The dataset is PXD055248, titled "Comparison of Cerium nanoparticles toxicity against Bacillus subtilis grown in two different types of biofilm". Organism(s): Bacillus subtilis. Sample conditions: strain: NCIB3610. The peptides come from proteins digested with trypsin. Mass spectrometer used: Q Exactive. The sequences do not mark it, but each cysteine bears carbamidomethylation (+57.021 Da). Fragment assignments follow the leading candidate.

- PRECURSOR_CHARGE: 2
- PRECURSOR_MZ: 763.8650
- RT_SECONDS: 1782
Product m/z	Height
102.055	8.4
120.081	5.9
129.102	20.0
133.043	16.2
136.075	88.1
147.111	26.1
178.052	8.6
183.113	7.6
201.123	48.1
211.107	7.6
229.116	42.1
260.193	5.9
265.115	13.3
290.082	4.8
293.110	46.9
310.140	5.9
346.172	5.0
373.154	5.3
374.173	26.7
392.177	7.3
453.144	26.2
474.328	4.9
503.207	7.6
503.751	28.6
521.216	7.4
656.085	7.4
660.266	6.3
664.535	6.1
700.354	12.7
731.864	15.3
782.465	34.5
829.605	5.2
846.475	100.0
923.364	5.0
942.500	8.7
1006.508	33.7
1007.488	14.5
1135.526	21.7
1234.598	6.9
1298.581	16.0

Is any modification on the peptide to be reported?
Yes: oxidation on M9.

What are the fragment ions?
a1 at 102.055, y1-H2O at 129.102, C(cam) immonium at 133.043, Y immonium at 136.075, y1 at 147.111, a2 at 201.123, b2-H2O at 211.107, b2 at 229.116, y2 at 260.193, internal-YE-CO at 265.115, internal-YE at 293.110, b3-H2O at 374.173, b3 at 392.177, y4 at 474.328, b4-H2O at 503.207, y9++ at 503.751, b4 at 521.216, y8-CH4SO at 782.465, y8 at 846.475, y9-CH4SO at 942.500, y9 at 1006.508, y10 at 1135.526, y11-CH4SO at 1234.598, y11 at 1298.581

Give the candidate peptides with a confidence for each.
#1 EVYECPGAM(+15.99)TLIK (confident)

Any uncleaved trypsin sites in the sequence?
There are none.

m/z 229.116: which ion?
For m/z 229.116, the assignment is b2: the first 2 residues (EV), charge 1+.

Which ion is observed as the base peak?
The ion observed at m/z 846.475 is y8. It represents the last 8 residues (PGAMTLIK), charge 1+.

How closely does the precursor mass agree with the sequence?
That is an error of -0.1 ppm, since the calculated m/z is 763.8651.